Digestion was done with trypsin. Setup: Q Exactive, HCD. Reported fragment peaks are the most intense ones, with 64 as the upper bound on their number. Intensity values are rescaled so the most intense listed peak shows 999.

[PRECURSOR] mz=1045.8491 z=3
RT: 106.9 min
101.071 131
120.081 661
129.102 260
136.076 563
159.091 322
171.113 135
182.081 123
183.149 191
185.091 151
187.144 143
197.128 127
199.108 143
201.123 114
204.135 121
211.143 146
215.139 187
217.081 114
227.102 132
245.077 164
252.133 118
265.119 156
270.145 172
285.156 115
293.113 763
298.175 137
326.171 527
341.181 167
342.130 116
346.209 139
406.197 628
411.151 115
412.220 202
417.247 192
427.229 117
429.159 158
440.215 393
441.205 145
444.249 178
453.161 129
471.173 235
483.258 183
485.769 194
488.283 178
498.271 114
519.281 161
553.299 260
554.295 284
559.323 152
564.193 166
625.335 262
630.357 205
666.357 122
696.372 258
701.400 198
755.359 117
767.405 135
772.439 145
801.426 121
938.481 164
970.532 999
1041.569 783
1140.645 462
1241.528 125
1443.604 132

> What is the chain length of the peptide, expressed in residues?
It contains 31 residues.

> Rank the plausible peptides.
YELLFMDDDVSDPLDNLVAPTAAAAAAAAGK
Confidence: firm, 99%
Other contenders: -

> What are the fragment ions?
m/z 204.135: y2+
m/z 346.209: y4+
m/z 417.247: y5+
m/z 488.283: y6+
m/z 559.323: y7+
m/z 630.357: y8+
m/z 701.400: y9+
m/z 772.439: y10+
m/z 970.532: y12+
m/z 485.769: y12++
m/z 1041.569: y13+
m/z 1140.645: y14+
m/z 293.113: b2+
m/z 406.197: b3+
m/z 519.281: b4+
m/z 666.357: b5+
m/z 1241.528: b10+
m/z 1443.604: b12+
m/z 129.102: y1-H2O+
m/z 265.119: a2+
m/z 171.113: int. VA
m/z 183.149: int. PL-CO
m/z 199.108: int. PT
m/z 211.143: int. PL
m/z 252.133: int. APT-H2O
m/z 270.145: int. APT
m/z 285.156: int. AAAA
m/z 326.171: int. DPL
m/z 341.181: int. APTA
m/z 412.220: int. PTAAA
m/z 440.215: int. PLDN
m/z 483.258: int. PTAAAA
m/z 553.299: int. PLDNL
m/z 120.081: imm. F
m/z 136.076: imm. Y

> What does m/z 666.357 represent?
At m/z 666.357 the ion is b5+, which denotes the first 5 residues (YELLF), charge 1+.